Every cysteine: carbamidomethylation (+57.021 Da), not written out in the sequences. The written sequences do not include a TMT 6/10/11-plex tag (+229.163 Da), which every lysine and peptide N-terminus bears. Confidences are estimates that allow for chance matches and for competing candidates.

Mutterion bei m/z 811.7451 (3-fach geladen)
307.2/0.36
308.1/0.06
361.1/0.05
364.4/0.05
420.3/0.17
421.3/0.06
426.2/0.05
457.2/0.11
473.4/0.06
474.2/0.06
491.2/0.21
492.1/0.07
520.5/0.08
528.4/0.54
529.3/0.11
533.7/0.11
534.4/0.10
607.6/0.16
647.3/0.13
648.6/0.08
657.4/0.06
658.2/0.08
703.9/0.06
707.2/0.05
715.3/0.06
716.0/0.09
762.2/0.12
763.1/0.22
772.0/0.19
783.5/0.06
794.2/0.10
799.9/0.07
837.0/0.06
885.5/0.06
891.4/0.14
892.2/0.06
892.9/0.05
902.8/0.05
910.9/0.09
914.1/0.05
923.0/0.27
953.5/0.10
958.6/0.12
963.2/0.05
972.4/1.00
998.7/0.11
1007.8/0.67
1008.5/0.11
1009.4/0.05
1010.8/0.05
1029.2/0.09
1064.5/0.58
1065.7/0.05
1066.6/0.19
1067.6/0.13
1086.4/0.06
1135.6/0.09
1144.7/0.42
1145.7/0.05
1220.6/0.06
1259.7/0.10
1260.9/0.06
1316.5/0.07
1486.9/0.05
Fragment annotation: 307.2 -> y2 +CQ, 420.3 -> y3 +L, 491.2 -> y4 +A, 647.3 -> y6 +GV, 762.2 -> y7 +D, 891.4 -> y8 +E, 1220.6 -> y11 +TDL, 457.2 -> b2 +NI, 528.4 -> b3 +A, 953.5 -> b7, 1066.6 -> b8 +I, 658.2 -> b10^2 +FT, 772.0 -> b12^2 +DL, 972.4 -> b16^2, 1007.8 -> b17^2 +A, 1064.5 -> b18^2 +L, 474.2 -> y4-NH3, 763.1 -> b12-H2O^2, 963.2 -> b16-H2O^2, 998.7 -> b17-H2O^2, 607.6 -> b9^2 or b4-H2O, 421.3 -> y3 M+1, 492.1 -> y4 M+1, 529.3 -> b3 M+1, 1067.6 -> b8 M+1
Top hit: NIAPVNDIFTDLEDGVALCQ [very high]
Modified residues: only the fixed ones
Formula: C103[13C]4H170N25[15N]O36S
Error: +1.6 ppm
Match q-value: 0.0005
From protein: Alpha-actinin A (PAPYR_10900, A0ABQ8U4V7)
Protein positions: 28-47
Species: Paratrimastix pyriformis
Precursor neutral mass: 2432.213 Da
Residues whose order the peaks leave open: N1-I2, P4-D7, D11-L12, G15-V16, C19-Q20

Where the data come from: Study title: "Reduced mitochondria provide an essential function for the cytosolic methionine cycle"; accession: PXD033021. Species of origin: Paratrimastix pyriformis. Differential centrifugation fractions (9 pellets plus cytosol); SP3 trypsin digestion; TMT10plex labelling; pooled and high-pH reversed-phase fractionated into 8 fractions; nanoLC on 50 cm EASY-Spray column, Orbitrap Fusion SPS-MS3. Recorded for this sample: material: cells; tmt channels: differential centrifugation subcellular fractions (LOPIT). The enzyme used for digestion was trypsin. Peptides were fragmented with CID and the spectra were recorded on Orbitrap Fusion. Fragment m/z values are accurate only to about 0.5.